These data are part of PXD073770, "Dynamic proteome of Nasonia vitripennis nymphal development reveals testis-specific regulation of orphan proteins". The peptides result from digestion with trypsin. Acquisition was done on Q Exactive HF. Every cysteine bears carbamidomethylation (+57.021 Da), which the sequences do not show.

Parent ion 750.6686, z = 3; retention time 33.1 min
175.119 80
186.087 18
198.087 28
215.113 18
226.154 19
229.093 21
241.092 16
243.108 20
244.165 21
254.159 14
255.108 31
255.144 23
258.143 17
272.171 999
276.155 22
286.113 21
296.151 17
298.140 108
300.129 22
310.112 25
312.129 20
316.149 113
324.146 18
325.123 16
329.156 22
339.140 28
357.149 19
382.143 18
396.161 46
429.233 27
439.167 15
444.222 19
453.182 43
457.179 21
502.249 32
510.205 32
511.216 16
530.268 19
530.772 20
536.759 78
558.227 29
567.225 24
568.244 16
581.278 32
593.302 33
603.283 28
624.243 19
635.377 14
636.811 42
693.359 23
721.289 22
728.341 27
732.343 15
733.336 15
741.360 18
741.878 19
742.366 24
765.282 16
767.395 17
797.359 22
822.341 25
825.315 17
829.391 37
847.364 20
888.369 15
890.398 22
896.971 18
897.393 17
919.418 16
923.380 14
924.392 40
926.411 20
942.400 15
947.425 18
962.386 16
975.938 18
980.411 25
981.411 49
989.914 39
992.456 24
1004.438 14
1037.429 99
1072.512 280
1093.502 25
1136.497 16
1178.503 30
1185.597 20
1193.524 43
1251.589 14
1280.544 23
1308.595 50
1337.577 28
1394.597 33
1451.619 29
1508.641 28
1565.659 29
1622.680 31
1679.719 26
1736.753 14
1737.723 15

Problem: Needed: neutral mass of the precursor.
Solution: Result 2248.984 Da; calc: (m/z − 1.00728) × 3.

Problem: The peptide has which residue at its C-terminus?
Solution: Arginine, symbol R.

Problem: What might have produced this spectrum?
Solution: GGAGGGGGGGGGSGVGGTTYTFHGDPR
Assignment confidence: 0.99

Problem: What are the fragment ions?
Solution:
175.119  y1
186.087  b3
215.113  a4
229.093  internal-GGGG
243.108  b4
254.159  y2-H2O
255.144  y2-NH3
272.171  y2
300.129  b5
310.112  internal-HGD
329.156  a6
339.140  b6-H2O
357.149  b6
396.161  b7-H2O
444.222  y4
453.182  b8-H2O
457.179  internal-FHGD
510.205  b9-H2O
567.225  b10-H2O
581.278  y5
624.243  b11-H2O
728.341  y6
825.315  b14-H2O
829.391  y7
890.398  y19²⁺
924.392  b15-H2O
942.400  b15
947.425  y21²⁺
975.938  y22²⁺
981.411  b16-H2O
989.914  b25²⁺
992.456  y8
1004.438  y23²⁺
1093.502  y9
1308.595  y12

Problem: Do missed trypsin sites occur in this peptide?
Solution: There are none.

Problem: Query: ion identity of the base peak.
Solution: The annotation at m/z 272.171 is y2, which stands for the last 2 residues (PR), charge 1+.